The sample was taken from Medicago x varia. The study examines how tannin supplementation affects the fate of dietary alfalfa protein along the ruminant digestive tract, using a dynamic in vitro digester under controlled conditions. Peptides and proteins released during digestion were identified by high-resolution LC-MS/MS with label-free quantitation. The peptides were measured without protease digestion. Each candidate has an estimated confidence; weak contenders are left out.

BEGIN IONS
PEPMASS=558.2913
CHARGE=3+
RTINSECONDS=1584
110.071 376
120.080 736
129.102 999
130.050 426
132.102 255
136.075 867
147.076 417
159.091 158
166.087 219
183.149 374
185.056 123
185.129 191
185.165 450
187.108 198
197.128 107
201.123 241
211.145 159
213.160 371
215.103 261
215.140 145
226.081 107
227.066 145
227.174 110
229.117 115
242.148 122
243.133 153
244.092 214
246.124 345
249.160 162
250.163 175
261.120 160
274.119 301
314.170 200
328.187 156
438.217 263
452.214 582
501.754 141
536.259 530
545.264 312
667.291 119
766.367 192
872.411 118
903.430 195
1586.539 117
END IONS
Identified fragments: 147.076 = y1 +Q; 261.120 = y2 +N; 274.119 = b2 +SW; 667.291 = b6; 766.367 = b7 +V; 903.430 = b8 +H; 452.214 = b8++; 501.754 = b9++ +V; 545.264 = b10++ +S; 130.050 = y1-NH3; 244.092 = y2-NH3; 536.259 = b10-H2O++; 246.124 = a2; 110.071 = imm(H); 159.091 = imm(W)
Proposed peptides: {"SWAGHQVHVSLPINQ": "firm"}
PTMs: none; Theoretical neutral mass: 1671.8481 Da; Mass error: +2.3 ppm; Matched intensity: 37%; Backbone bonds with an ion: 8 of 14; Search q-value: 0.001; Precursor neutral mass: 1671.852 Da; Residues the ladder does not order: S1-W2, A3-Q6, L11-I13